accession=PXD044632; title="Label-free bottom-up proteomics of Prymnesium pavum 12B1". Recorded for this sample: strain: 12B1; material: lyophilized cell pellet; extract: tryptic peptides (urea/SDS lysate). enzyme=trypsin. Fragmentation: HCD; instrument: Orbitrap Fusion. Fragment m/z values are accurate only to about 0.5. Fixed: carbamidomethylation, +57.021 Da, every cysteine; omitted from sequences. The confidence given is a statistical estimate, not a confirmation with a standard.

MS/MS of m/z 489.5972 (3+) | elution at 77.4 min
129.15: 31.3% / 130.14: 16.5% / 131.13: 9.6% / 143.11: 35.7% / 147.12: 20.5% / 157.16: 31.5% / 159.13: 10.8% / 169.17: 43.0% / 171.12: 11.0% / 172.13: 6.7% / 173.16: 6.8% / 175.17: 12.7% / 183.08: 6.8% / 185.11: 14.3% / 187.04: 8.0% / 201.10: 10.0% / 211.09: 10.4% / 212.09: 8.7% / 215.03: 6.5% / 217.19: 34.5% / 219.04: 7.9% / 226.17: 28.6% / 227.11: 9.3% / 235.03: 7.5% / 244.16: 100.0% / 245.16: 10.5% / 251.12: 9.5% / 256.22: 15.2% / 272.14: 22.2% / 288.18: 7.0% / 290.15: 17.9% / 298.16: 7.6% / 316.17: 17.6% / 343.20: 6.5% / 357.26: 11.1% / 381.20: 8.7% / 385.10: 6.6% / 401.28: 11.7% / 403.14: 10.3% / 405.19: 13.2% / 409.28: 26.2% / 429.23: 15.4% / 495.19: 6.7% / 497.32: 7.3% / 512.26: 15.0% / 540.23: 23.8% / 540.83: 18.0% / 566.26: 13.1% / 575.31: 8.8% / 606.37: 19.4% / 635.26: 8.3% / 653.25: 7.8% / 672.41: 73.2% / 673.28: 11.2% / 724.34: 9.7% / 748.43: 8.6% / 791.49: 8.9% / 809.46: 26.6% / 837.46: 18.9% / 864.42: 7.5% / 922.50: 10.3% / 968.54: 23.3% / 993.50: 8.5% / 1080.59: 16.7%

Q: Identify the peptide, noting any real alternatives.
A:
1) AAIMSALHPSMLPK (prob. 99%)

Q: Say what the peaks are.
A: 244.16 [y2], 672.41 [y6], 143.11 [b2], 129.15 [y1-H2O], 226.17 [y2-H2O], 809.46 [y7], 147.12 [y1], 606.37 [y11²⁺], 540.83 [y10²⁺], 1080.59 [y10], 256.22 [b3], 405.19 [y7²⁺], 673.28 [y6 M+1], 357.26 [y3], 922.50 [y8], 791.49 [y7-H2O], 575.31 [y5], 993.50 [y9], 497.32 [y9²⁺], 288.18 [y5²⁺]

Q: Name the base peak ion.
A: m/z 244.16 corresponds to y2, i.e. the last 2 residues (PK), charge 1+.

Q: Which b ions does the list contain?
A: b2 and b3.